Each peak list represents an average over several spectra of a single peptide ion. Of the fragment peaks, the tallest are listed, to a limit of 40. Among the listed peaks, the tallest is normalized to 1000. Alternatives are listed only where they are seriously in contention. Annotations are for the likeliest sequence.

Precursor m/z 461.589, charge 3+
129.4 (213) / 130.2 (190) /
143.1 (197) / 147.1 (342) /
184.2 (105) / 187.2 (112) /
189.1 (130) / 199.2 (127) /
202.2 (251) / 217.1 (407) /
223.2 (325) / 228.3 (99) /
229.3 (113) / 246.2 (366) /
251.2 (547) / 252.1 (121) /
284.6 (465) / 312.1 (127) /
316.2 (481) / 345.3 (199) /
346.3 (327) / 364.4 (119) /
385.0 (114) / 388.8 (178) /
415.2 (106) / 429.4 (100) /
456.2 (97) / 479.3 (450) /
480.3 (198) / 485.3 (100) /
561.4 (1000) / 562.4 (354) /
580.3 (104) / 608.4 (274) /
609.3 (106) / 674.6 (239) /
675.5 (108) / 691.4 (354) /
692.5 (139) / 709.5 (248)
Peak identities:
147.1	y1 +K
246.2	y2 +V
345.3	y3 +V
561.4	y5 +SE
674.6	y6 +I
251.2	b2 +HL
364.4	b3 +L
479.3	b4 +D
608.4	b5 +E
709.5	b6 +T
228.3	y2-H2O
691.4	b6-H2O
223.2	a2
346.3	b3-H2O or b6-H2O^2+
480.3	b4 M+1
562.4	y5 M+1
609.3	b5 M+1
675.5	y6 M+1
692.5	b6-H2O M+1
Candidate: HLLDETISEVVK (0.99)
Mods: none | Chemical formula: C61H103N15O21 | Calculated monoisotopic mass: 1381.7453 Da | Intensity explained: 60% | Residues whose order the peaks leave open: H1-L2, S8-E9

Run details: The sample under study is from Zea mays. Precursors were fragmented using HCD. Expect fragment mass errors of up to 0.5 m/z.